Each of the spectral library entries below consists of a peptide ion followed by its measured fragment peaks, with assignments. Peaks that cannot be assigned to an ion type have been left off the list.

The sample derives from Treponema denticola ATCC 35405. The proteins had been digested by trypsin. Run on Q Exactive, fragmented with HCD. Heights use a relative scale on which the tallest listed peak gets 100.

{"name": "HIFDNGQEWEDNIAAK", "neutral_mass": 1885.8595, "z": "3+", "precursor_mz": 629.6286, "mz": [120.081, 129.102, 130.086, 147.113, 159.092, 172.072, 186.087, 200.139, 201.124, 218.150, 223.156, 228.134, 230.077, 251.150, 288.135, 289.187, 298.121, 299.172, 316.130, 341.109, 342.662, 359.120, 380.208, 398.221, 402.272, 414.200, 513.246, 516.315, 545.197, 627.291, 631.344, 666.305, 684.310, 742.377, 760.384, 795.347, 812.367, 941.411, 946.462], "relInt": [18, 45, 20, 30, 100, 9, 10, 12, 6, 23, 70, 8, 19, 73, 5, 37, 9, 6, 9, 13, 6, 17, 27, 18, 8, 7, 34, 12, 7, 10, 23, 5, 20, 8, 27, 6, 11, 9, 12], "ion": ["immonium F", "y1-H2O", "y1-NH3", "y1", "immonium W", "internal-NG", "internal-GQ", "y2-H2O", "y2-NH3", "y2", "a2", "internal-NI", "internal-DN", "b2", "internal-EW-CO", "y3", "internal-EW-H2O", "internal-NIA", "internal-EW", "internal-EDN-H2O", "b6 2+", "internal-EDN", "b3-H2O", "b3", "y4", "internal-DNIA", "b4", "y5", "internal-WEDN", "b5", "y6", "b6-H2O", "b6", "y7-H2O", "y7", "b7-NH3", "b7", "b8", "y8"]}
Chance of being right: 0.99

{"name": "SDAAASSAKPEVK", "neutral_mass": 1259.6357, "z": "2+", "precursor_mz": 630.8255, "mz": [129.102, 130.086, 131.081, 143.081, 147.113, 159.076, 175.072, 187.071, 199.107, 200.140, 203.066, 214.118, 227.102, 228.170, 246.109, 246.181, 256.092, 258.108, 274.103, 317.145, 326.171, 327.129, 329.144, 345.141, 355.197, 357.214, 379.723, 388.183, 398.166, 416.178, 423.240, 454.266, 458.757, 472.277, 494.274, 600.373, 758.440, 845.472, 898.495, 916.509, 987.545, 1058.589], "relInt": [63, 15, 5, 19, 22, 6, 19, 8, 4, 11, 76, 7, 24, 5, 12, 39, 10, 8, 100, 13, 22, 10, 5, 28, 2, 5, 2, 7, 5, 8, 8, 10, 5, 96, 4, 9, 14, 33, 4, 26, 10, 4], "ion": ["y1-H2O", "y1-NH3", "internal-AS-CO", "internal-AA", "y1", "internal-AS", "a2", "internal-DA", "internal-PE-CO", "internal-AK", "b2", "internal-AAA", "internal-PE", "y2-H2O", "a3", "y2", "b3-H2O", "internal-DAA", "b3", "a4", "internal-PEV", "b4-H2O", "internal-DAAA", "b4", "internal-KPE", "y3-H2O", "y7 2+", "a5", "b5-H2O", "b5", "y8 2+", "y4-H2O", "y9 2+", "y4", "y10 2+", "y5", "y7", "y8", "y9-H2O", "y9", "y10", "y11"]}
Chance of being right: 0.99

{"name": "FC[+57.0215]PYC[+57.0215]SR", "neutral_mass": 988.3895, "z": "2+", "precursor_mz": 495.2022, "mz": [120.081, 133.043, 136.076, 158.092, 175.119, 233.129, 245.125, 248.070, 261.124, 262.150, 280.112, 308.108, 324.102, 341.654, 387.146, 405.155, 412.664, 421.154, 422.183, 568.221, 585.246, 664.286, 665.272, 682.298, 842.328], "relInt": [100, 9, 6, 5, 13, 13, 3, 2, 7, 6, 5, 5, 4, 5, 1, 10, 1, 9, 12, 3, 19, 4, 9, 81, 1], "ion": ["immonium F", "immonium C(cam)", "immonium Y", "y1-NH3", "y1", "internal-PY-CO", "y2-NH3", "internal-C[+57.0215]S", "internal-PY", "y2", "a2", "b2", "internal-YC[+57.0215]", "y5 2+", "b3-H2O", "b3", "y6-H2O 2+", "internal-C[+57.0215]PY", "y3", "b4", "y4", "y5-H2O", "y5-NH3", "y5", "y6"]}
Chance of being right: 0.99